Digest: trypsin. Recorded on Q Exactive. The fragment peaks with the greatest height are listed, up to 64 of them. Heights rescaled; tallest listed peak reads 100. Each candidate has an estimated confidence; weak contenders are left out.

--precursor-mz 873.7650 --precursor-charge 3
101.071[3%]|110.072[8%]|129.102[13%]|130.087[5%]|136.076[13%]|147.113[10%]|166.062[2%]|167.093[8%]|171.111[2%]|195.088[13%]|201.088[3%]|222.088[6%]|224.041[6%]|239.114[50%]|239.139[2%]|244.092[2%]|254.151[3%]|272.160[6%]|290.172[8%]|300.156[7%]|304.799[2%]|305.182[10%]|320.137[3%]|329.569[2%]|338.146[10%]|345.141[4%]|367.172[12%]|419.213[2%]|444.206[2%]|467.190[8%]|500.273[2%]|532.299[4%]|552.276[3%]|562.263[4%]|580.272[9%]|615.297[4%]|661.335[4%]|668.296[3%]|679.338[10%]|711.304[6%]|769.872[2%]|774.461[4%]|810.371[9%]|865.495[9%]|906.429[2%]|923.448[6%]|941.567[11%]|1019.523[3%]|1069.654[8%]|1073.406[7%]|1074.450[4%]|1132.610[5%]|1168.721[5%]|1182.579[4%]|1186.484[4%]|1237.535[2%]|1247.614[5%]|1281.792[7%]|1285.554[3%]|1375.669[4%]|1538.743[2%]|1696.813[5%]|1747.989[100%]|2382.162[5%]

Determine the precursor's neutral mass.
2618.273 Da, from (m/z − 1.00728) × 3.

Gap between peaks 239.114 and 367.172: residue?
The distance between the peaks is 128.058, which fits the residue mass of glutamine (Q), 128.059.

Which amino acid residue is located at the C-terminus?
Lysine, symbol K.

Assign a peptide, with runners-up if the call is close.
THQSQEVISAYQDLTKEELEE(+14.02)K - 0.90

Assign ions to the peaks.
101.071 -> Imm-Q, 110.072 -> Imm-H, 129.102 -> y1-H2O, 130.087 -> y1-NH3, 136.076 -> Imm-Y, 147.113 -> y1, 239.114 -> b2, 272.160 -> y2-H2O, 290.172 -> y2, 345.141 -> SQE internal, 367.172 -> b3, 419.213 -> y3, 444.206 -> SQEV internal, 500.273 -> KEEL internal, 532.299 -> y4, 661.335 -> y5, 679.338 -> y11-H2O++, 711.304 -> b6, 769.872 -> y12++, 810.371 -> b7, 906.429 -> b8-NH3, 923.448 -> b8, 1019.523 -> y8, 1132.610 -> y9, 1182.579 -> y20-NH3++, 1247.614 -> y10, 1375.669 -> y11, 1538.743 -> y12, 1696.813 -> y14

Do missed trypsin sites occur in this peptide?
1 (after K16).

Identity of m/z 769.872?
m/z 769.872 is assigned as y12++, that is, the last 12 residues (YQDLTKEELEEK), charge 2+.

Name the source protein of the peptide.
Lysine--tRNA ligase (lysS, P37477), residues 40 to 61.